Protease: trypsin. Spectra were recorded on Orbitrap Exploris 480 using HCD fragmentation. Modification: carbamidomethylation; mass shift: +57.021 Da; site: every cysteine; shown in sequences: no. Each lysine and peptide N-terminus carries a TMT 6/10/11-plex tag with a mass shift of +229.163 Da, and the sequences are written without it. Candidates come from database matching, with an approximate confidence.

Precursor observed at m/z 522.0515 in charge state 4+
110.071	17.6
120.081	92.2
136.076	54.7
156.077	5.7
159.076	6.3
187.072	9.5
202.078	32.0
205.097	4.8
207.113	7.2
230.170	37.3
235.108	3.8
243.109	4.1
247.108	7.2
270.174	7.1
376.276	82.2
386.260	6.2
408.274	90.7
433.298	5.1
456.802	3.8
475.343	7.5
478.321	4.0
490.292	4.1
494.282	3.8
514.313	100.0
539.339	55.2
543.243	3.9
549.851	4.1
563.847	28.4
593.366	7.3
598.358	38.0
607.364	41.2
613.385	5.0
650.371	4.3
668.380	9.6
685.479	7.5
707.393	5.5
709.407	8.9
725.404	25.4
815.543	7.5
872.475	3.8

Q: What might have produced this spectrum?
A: KIDPDVSFGEYK
Posterior probability: 99%

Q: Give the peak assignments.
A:
b5^2+: 514.313
immonium F: 120.081
b3^2+: 408.274
y1: 376.276
y2: 539.339
immonium Y: 136.076
b7^2+: 607.364
b7-18^2+: 598.358
cleaved tag: 230.170
b6^2+: 563.847
y4: 725.404
y3: 668.380
internal GE: 187.072
b9^2+: 709.407
b3: 815.543
internal SF-28: 207.113
y2^2+: 270.174
internal GE-28: 159.076
y4-18: 707.393
internal FG: 205.097
y3-18: 650.371
internal SF: 235.108
y5: 872.475
b4^2+: 456.802

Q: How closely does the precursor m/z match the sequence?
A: That is an error of +0.3 ppm, since the calculated m/z is 522.0513.

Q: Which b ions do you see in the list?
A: b3, b4, b5, b6, b7 and b9.

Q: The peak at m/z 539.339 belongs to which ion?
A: m/z 539.339 is due to y2, that is, the last 2 residues (YK), charge 1+.

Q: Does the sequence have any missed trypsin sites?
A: The number of missed sites is 1: after K1.